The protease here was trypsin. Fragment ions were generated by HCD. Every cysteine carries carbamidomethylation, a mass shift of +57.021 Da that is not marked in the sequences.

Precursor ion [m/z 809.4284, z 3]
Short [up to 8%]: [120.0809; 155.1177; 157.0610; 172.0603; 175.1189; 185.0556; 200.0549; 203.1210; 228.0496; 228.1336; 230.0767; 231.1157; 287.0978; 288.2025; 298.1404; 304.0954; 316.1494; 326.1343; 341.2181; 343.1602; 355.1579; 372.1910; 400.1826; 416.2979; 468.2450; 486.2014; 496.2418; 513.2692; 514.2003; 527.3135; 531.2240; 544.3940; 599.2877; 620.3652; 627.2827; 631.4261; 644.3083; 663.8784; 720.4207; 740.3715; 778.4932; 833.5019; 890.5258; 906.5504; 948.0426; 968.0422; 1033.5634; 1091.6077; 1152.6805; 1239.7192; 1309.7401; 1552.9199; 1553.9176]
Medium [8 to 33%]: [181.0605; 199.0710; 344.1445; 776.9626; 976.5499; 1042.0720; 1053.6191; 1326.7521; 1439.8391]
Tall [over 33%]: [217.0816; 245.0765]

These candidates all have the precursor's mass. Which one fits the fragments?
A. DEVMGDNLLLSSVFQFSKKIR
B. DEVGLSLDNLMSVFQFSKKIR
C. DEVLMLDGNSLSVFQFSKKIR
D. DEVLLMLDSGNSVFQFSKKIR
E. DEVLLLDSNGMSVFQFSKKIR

A fits best. Ion matches (b and y): 26 for A, 16 for B, 18 for C, 16 for D and 16 for E.

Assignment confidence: 99%
Annotated peaks: imm. F 120.0809 | y1 175.1189 | internal VM-28 203.1210 | a2 217.0816 | internal NL 228.1336 | internal DN 230.0767 | internal VM 231.1157 | b2 245.0765 | internal GDN 287.0978 | y2 288.2025 | internal MGD 304.0954 | a3 316.1494 | b3-18 326.1343 | internal NLL 341.2181 | internal DNL 343.1602 | b3 344.1445 | internal GDNL 400.1826 | y3 416.2979 | b5-18 514.2003 | y8^2+ 527.3135 | y4 544.3940 | y10^2+ 620.3652 | y5 631.4261 | y11^2+ 663.8784 | y12^2+ 720.4207 | y13^2+ 776.9626 | y6 778.4932 | y14^2+ 833.5019 | y15^2+ 890.5258 | y7 906.5504 | y16^2+ 948.0426 | y17-17^2+ 968.0422 | y17^2+ 976.5499 | y18-17^2+ 1033.5634 | y18^2+ 1042.0720 | y8 1053.6191 | y19^2+ 1091.6077 | y9 1152.6805 | y10 1239.7192 | y11 1326.7521 | y12 1439.8391 | y13 1552.9199 | y13 13C 1553.9176